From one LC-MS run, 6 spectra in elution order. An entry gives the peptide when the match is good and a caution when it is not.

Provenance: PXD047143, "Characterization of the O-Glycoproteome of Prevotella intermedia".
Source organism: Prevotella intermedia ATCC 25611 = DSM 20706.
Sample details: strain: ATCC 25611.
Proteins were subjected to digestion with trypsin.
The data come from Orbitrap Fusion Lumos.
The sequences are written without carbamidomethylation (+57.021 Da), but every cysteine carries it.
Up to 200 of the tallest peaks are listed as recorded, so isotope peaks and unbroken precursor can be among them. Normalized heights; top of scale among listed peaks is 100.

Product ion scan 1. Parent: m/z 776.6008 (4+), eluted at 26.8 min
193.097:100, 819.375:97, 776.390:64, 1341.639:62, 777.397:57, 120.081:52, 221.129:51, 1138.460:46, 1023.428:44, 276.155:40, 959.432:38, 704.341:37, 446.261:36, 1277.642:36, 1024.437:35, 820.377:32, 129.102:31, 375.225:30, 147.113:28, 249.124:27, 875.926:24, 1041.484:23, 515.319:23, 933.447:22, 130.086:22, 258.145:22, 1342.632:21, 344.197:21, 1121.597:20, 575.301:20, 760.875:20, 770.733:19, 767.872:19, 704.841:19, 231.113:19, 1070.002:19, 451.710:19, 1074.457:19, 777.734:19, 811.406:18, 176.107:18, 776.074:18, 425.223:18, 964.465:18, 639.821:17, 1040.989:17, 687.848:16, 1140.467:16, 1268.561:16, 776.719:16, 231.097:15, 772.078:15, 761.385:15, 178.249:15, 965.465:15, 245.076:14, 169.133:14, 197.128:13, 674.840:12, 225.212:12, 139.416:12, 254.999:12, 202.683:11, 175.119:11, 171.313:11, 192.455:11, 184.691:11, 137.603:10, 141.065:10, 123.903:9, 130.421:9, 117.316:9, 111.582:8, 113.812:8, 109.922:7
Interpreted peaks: 147.113 = y1, 276.155 = y2, 375.225 = y3, 446.261 = y4, 575.301 = y5, 704.341 = y6, 819.375 = y7, 1023.428 = y9, 1138.460 = y10, 249.124 = b2, 425.223 = b7 2+, 964.465 = b8, 639.821 = b11 2+, 760.875 = b13 2+, 811.406 = b14 2+, 875.926 = b15 2+, 1040.989 = b18 2+, 129.102 = y1-H2O, 130.086 = y1-NH3, 258.145 = y2-H2O, 959.432 = y9-CH4SO, 1074.457 = y10-CH4SO, 231.113 = b2-H2O, 344.197 = b3-H2O, 221.129 = a2, 231.097 = int. TE, 245.076 = int. DE, 120.081 = Imm-F, 820.377 = y7 M+1, 965.465 = b8 M+1, 1024.437 = y9 M+1, 1041.484 = b18 2+ M+1
Match: FTIVHHNN[+0.9840]GKEEITENTDGM[+15.9949]DEEAVEK (fairly high)

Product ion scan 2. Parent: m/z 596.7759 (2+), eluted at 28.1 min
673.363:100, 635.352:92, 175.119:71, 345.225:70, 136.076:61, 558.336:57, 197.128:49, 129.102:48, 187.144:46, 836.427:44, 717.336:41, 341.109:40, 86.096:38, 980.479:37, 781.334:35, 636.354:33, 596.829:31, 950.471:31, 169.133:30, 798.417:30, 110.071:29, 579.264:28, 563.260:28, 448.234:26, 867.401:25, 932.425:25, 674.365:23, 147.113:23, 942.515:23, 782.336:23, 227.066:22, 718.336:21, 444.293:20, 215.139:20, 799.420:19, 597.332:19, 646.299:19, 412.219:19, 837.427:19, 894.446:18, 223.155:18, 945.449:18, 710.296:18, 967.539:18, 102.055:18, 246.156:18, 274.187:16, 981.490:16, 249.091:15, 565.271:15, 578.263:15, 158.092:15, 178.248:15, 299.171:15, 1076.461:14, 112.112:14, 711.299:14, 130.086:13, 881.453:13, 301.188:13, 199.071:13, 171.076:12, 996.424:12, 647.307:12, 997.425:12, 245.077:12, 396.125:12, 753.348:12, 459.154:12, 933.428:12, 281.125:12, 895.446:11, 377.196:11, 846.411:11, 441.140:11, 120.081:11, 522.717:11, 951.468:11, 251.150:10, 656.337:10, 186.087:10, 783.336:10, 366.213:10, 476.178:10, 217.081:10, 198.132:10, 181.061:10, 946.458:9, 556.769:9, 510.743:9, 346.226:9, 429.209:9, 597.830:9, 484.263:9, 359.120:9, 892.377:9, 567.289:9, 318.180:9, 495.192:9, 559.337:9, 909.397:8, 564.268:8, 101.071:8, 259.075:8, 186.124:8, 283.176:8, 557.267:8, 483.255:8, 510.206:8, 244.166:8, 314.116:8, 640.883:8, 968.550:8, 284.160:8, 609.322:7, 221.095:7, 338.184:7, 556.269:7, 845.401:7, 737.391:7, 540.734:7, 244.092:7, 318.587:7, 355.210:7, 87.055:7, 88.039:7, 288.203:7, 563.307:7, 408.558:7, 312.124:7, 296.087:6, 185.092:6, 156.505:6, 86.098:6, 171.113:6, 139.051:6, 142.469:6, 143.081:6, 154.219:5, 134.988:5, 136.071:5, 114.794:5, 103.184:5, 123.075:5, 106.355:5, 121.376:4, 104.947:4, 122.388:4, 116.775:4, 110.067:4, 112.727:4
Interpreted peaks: 175.119 = y1, 246.156 = y2, 377.196 = y3, 448.234 = y4, 563.260 = y5, 710.296 = y6, 781.334 = y7, 909.397 = y8, 996.424 = y9, 197.128 = b2, 284.160 = b3, 412.219 = b4, 483.255 = b5, 158.092 = y1-NH3, 646.299 = y6-CH4SO, 717.336 = y7-CH4SO, 932.425 = y9-CH4SO, 112.112 = a1, 169.133 = a2, 86.096 = Imm-L/I, 88.039 = Imm-D, 101.071 = Imm-Q, 198.132 = b2 M+1, 564.268 = y5 M+1, 647.307 = y6-CH4SO M+1, 711.299 = y6 M+1, 718.336 = y7-CH4SO M+1, 782.336 = y7 M+1, 783.336 = y7 M+2, 933.428 = y9-CH4SO M+1, 997.425 = y9 M+1
Match: [+26.0157]-IGSQAM[+15.9949]DAMAR (fairly high)

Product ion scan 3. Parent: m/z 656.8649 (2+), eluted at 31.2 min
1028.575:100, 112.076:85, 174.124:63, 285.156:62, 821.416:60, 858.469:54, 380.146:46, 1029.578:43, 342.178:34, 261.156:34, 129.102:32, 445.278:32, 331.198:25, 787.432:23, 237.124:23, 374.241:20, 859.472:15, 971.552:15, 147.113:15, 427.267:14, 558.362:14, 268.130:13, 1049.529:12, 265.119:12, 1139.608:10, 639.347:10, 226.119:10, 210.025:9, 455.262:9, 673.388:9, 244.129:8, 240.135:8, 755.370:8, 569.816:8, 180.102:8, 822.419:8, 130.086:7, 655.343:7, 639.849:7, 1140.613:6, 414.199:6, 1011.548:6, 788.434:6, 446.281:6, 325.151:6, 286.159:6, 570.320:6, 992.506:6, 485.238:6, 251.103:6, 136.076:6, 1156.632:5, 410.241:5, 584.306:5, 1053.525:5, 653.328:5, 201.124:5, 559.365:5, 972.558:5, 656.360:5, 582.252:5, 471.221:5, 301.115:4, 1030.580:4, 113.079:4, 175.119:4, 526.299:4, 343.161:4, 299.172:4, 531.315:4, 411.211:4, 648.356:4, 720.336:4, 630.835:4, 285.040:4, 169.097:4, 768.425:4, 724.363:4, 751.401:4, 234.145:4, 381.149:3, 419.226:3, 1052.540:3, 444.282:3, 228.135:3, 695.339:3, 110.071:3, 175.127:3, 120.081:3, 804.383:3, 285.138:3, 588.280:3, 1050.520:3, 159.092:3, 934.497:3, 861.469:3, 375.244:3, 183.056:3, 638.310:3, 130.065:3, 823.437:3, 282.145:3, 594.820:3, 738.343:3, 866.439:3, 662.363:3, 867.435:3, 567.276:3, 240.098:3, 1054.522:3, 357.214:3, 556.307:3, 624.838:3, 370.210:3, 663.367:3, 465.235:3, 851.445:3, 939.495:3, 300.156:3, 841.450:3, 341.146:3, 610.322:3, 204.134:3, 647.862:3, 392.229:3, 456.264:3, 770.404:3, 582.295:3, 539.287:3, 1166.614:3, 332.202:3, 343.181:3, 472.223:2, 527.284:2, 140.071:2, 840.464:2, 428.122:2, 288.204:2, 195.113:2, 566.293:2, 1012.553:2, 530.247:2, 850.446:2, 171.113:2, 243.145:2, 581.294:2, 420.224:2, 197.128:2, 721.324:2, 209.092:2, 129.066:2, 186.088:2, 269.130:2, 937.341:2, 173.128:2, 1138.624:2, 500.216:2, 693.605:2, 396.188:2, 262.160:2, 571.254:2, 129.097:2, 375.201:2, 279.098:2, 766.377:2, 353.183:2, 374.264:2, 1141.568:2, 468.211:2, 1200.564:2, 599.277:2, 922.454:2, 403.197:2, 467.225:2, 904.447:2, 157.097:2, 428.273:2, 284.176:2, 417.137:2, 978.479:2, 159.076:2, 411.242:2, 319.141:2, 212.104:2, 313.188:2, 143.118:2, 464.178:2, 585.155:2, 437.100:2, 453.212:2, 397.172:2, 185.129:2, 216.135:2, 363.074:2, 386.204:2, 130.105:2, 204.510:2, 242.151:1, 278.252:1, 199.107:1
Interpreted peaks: 147.113 = y1, 261.156 = y2, 374.241 = y3, 445.278 = y4, 558.362 = y5, 673.388 = y6, 787.432 = y7, 858.469 = y8, 971.552 = y9, 1028.575 = y10, 1156.632 = y11, 285.156 = b2, 342.178 = b3, 455.262 = b4, 526.299 = b5, 755.370 = b7, 939.495 = b9, 1166.614 = b11, 130.086 = y1-NH3, 243.145 = y2-H2O, 244.129 = y2-NH3, 357.214 = y3-NH3, 427.267 = y4-H2O, 770.404 = y7-NH3, 840.464 = y8-H2O, 841.450 = y8-NH3, 1011.548 = y10-NH3, 1138.624 = y11-H2O, 1139.608 = y11-NH3, 569.816 = y11-H2O 2+, 268.130 = b2-NH3, 325.151 = b3-NH3, 738.343 = b7-NH3, 850.446 = b8-H2O, 129.102 = a1, 647.862 = precursor-H2O 2+, 648.356 = precursor-NH3 2+, 143.118 = int. GL-CO, 171.113 = int. GL, 185.129 = int. LA, 186.088 = int. QG, 228.135 = int. LN, 242.151 = int. GLA, 299.172 = int. QGL, 300.156 = int. DIA, 301.115 = int. AND, 343.161 = int. NDI, 370.210 = int. QGLA, 414.199 = int. LAND, 130.105 = a1 M+1, 262.160 = y2 M+1, 269.130 = b2-NH3 M+1, 286.159 = b2 M+1, 343.181 = b3 M+1, 375.244 = y3 M+1, 428.273 = y4-H2O M+1, 446.281 = y4 M+1, 456.264 = b4 M+1, 559.365 = y5 M+1, 570.320 = y11-H2O 2+ M+1, 788.434 = y7 M+1, 859.472 = y8 M+1, 972.558 = y9 M+1, 1012.553 = y10-NH3 M+1, 1029.578 = y10 M+1, 1030.580 = y10 M+2, 1140.613 = y11-NH3 M+1
Match: K[+27.9949]QGLANDIALNK (fairly high)

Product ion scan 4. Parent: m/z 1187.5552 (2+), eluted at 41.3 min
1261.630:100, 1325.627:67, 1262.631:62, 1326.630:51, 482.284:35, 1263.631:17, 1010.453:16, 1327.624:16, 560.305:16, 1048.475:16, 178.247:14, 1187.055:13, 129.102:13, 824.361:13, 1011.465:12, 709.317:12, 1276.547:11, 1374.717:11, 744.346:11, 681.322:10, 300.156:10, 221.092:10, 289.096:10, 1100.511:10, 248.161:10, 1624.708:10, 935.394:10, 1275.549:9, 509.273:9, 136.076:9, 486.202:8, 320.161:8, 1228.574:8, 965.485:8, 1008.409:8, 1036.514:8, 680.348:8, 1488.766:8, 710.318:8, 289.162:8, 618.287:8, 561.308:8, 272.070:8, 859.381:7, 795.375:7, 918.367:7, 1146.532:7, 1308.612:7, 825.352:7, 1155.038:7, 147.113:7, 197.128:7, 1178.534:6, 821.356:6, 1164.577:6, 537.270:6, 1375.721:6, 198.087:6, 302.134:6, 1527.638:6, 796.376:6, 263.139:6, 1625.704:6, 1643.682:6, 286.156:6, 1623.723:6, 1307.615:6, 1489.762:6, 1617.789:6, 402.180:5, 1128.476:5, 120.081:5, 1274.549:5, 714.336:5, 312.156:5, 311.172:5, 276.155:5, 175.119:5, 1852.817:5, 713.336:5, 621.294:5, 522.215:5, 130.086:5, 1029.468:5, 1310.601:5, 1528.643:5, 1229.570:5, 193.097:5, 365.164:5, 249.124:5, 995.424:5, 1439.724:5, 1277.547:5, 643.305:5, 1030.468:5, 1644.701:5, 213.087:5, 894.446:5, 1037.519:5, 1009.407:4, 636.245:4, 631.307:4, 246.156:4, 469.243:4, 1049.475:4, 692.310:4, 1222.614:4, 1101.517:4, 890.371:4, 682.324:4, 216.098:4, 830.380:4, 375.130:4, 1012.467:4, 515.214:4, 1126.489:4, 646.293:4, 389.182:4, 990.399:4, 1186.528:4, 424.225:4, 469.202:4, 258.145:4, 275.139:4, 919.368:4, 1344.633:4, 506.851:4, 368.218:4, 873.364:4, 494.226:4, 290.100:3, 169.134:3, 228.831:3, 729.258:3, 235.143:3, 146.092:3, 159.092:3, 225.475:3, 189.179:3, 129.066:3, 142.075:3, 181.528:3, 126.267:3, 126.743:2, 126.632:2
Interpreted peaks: 175.119 = y1, 246.156 = y2, 482.284 = y4, 744.346 = y6, 859.381 = y7, 1100.511 = y10, 1228.574 = y12, 1325.627 = y13, 300.156 = b3, 692.310 = b7, 821.356 = b8, 935.394 = b9, 1048.475 = b10, 1344.633 = b14, 680.348 = y6-CH4SO, 795.375 = y7-CH4SO, 894.446 = y8-CH4SO, 965.485 = y9-CH4SO, 1036.514 = y10-CH4SO, 1164.577 = y12-CH4SO, 1261.630 = y13-CH4SO, 1307.615 = y13-H2O, 1308.612 = y13-NH3, 1374.717 = y14-CH4SO, 1488.766 = y15-CH4SO, 1617.789 = y16-CH4SO, 918.367 = b9-NH3, 1178.534 = precursor-NH3 2+, 1187.055 = precursor 2+, 375.130 = int. GEMG, 120.081 = Imm-F, 796.376 = y7-CH4SO M+1, 919.368 = b9-NH3 M+1, 1037.519 = y10-CH4SO M+1, 1049.475 = b10 M+1, 1101.517 = y10 M+1, 1229.570 = y12 M+1, 1262.631 = y13-CH4SO M+1, 1263.631 = y13-CH4SO M+2, 1326.630 = y13 M+1, 1327.624 = y13 M+2, 1375.721 = y14-CH4SO M+1, 1489.762 = y15-CH4SO M+1
Match: LGEMGGFENLPGAAAVDM[+15.9949]DHVAR with an M+1 precursor (high)

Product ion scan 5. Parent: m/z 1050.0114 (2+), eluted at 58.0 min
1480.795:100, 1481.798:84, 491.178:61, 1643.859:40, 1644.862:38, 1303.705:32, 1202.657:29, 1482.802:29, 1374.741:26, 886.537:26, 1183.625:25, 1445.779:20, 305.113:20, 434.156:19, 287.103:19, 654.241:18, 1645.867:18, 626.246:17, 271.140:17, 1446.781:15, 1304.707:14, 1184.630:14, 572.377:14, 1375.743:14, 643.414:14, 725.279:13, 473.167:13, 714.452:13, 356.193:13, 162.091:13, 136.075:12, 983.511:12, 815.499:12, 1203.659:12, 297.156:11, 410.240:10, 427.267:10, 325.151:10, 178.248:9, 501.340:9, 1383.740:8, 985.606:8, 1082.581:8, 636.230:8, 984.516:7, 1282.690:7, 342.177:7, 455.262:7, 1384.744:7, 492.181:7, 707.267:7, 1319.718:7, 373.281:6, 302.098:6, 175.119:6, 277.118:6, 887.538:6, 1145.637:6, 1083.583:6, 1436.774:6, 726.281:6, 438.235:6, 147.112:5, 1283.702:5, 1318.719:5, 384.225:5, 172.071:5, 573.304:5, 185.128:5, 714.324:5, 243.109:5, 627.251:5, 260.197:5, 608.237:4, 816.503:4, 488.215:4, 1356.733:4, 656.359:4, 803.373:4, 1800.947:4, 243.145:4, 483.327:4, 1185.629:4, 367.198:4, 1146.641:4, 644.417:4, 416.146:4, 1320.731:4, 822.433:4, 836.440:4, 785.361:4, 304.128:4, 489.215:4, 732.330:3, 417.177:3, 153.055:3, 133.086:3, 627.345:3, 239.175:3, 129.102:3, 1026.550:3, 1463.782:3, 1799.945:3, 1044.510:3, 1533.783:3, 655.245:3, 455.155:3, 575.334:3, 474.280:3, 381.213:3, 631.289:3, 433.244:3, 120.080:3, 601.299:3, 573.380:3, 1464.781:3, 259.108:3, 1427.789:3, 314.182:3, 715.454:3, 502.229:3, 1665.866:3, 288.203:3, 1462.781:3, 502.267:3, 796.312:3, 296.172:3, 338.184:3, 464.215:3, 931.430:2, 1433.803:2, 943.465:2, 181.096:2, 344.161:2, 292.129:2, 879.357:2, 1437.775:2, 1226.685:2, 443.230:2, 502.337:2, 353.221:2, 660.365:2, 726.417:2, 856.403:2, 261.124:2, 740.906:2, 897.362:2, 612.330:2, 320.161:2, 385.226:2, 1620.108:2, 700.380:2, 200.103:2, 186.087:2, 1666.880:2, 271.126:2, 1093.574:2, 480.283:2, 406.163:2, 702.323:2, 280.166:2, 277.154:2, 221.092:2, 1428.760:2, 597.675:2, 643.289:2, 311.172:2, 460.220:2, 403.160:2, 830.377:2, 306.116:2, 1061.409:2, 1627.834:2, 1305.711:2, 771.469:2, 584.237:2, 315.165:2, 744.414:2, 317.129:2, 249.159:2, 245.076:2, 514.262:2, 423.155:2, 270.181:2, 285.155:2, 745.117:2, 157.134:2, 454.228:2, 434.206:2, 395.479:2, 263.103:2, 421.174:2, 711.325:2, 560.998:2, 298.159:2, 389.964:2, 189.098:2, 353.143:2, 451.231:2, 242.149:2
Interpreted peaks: 147.112 = y1, 260.197 = y2, 373.281 = y3, 501.340 = y4, 572.377 = y5, 643.414 = y6, 714.452 = y7, 815.499 = y8, 886.537 = y9, 985.606 = y10, 1145.637 = y11, 1202.657 = y12, 1303.705 = y13, 1374.741 = y14, 1445.779 = y15, 1665.866 = y17, 305.113 = b2, 434.156 = b3, 491.178 = b4, 654.241 = b5, 725.279 = b6, 796.312 = b7, 897.362 = b8, 129.102 = y1-H2O, 483.327 = y4-H2O, 1356.733 = y14-H2O, 1428.760 = y15-NH3, 287.103 = b2-H2O, 416.146 = b3-H2O, 473.167 = b4-H2O, 636.230 = b5-H2O, 707.267 = b6-H2O, 879.357 = b8-H2O, 162.091 = a1, 277.118 = a2, 406.163 = a3, 626.246 = a5, 200.103 = int. AQ, 221.092 = int. GY, 242.149 = int. QI, 245.076 = int. DE, 271.140 = int. AAQ, 292.129 = int. GYA, 302.098 = int. DEG, 315.165 = int. ATAA, 317.129 = int. GCV, 342.177 = int. AAAQ, 384.225 = int. AAQI, 421.174 = int. EGYA, 120.080 = Imm-F, 136.075 = Imm-Y, 306.116 = b2 M+1, 385.226 = int. AAQI M+1, 492.181 = b4 M+1, 573.380 = y5 M+1, 627.251 = a5 M+1, 644.417 = y6 M+1, 655.245 = b5 M+1, 715.454 = y7 M+1, 726.281 = b6 M+1, 816.503 = y8 M+1, 887.538 = y9 M+1, 1146.641 = y11 M+1, 1203.659 = y12 M+1, 1304.707 = y13 M+1, 1305.711 = y13 M+2, 1375.743 = y14 M+1, 1446.781 = y15 M+1, 1666.880 = y17 M+1
Match: [+42.0106]-FDEGYAATGCVATAAAQILK (medium)

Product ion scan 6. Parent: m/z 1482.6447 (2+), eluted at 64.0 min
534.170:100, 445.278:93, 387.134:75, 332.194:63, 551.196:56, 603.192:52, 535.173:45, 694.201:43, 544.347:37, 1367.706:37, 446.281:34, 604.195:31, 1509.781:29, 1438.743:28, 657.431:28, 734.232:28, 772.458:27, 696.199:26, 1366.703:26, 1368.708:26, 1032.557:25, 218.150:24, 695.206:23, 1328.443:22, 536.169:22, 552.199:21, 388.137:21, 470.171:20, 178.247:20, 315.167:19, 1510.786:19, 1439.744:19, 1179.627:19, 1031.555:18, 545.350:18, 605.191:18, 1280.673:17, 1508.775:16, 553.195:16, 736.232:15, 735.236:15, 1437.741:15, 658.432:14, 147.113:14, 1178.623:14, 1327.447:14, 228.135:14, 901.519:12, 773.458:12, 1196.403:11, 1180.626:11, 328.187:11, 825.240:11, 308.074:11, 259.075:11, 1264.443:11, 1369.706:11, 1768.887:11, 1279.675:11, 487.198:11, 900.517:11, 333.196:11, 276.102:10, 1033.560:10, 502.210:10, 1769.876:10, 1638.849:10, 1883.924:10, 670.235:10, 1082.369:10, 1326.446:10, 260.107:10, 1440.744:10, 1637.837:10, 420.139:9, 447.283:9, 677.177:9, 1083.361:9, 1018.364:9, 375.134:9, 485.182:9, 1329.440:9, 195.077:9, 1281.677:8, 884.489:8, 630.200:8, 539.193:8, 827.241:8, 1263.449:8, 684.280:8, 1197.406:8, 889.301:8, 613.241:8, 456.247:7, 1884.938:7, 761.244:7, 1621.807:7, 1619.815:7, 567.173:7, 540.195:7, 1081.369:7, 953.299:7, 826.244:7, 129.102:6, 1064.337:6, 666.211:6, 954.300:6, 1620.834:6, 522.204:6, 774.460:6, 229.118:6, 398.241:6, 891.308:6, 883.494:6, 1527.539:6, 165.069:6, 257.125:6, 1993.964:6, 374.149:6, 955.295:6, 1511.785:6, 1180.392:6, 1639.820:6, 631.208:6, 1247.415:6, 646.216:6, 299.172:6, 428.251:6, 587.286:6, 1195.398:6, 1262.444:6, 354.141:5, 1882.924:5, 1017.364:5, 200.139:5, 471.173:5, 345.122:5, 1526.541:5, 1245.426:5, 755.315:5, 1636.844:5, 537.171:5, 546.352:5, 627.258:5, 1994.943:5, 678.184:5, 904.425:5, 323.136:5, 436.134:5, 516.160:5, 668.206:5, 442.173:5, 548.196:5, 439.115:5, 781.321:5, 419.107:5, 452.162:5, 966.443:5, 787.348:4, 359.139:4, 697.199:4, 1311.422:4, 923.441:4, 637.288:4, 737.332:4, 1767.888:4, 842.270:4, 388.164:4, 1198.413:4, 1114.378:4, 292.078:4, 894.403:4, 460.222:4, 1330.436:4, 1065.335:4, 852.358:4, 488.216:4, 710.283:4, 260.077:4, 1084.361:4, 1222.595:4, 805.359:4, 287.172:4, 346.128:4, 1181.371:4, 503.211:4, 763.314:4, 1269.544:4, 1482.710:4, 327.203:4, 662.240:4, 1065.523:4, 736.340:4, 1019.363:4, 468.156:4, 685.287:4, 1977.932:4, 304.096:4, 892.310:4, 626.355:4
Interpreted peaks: 147.113 = y1, 218.150 = y2, 332.194 = y3, 445.278 = y4, 544.347 = y5, 657.431 = y6, 772.458 = y7, 900.517 = y8, 1031.555 = y9, 1178.623 = y10, 1279.675 = y11, 1366.703 = y12, 1437.741 = y13, 1508.775 = y14, 1636.844 = y15, 1767.888 = y16, 260.107 = b2, 388.164 = b3, 129.102 = y1-H2O, 200.139 = y2-H2O, 315.167 = y3-NH3, 428.251 = y4-NH3, 883.494 = y8-NH3, 1619.815 = y15-NH3, 1180.392 = b9-NH3, 1311.422 = b10-NH3, 299.172 = int. LNA, 327.203 = int. VLN, 328.187 = int. DLV, 375.134 = int. QN[+0.9840]M, 398.241 = int. VLNA, 420.139 = int. CMQ, 436.134 = int. QM[+15.9949]C, 439.115 = int. M[+15.9949]CM, 456.247 = int. QDLV, 488.216 = int. MQDL, 522.204 = int. FMQD, 548.196 = int. CMQQ, 567.173 = int. MQM[+15.9949]C, 333.196 = y3 M+1, 446.281 = y4 M+1, 447.283 = y4 M+2, 545.350 = y5 M+1, 546.352 = y5 M+2, 658.432 = y6 M+1, 773.458 = y7 M+1, 774.460 = y7 M+2, 901.519 = y8 M+1, 1179.627 = y10 M+1, 1180.626 = y10 M+2, 1280.673 = y11 M+1, 1281.677 = y11 M+2, 1367.706 = y12 M+1, 1368.708 = y12 M+2, 1369.706 = y12 M+3, 1509.781 = y14 M+1, 1510.786 = y14 M+2, 1511.785 = y14 M+3, 1637.837 = y15 M+1, 1638.849 = y15 M+2
Match: QMQM[+15.9949]CMQQN[+0.9840]MQAASTFMQDLVLNAK (medium); else QMQM[+15.9949]CMQQNMQ[+0.9840]AASTFMQDLVLNAK (very low)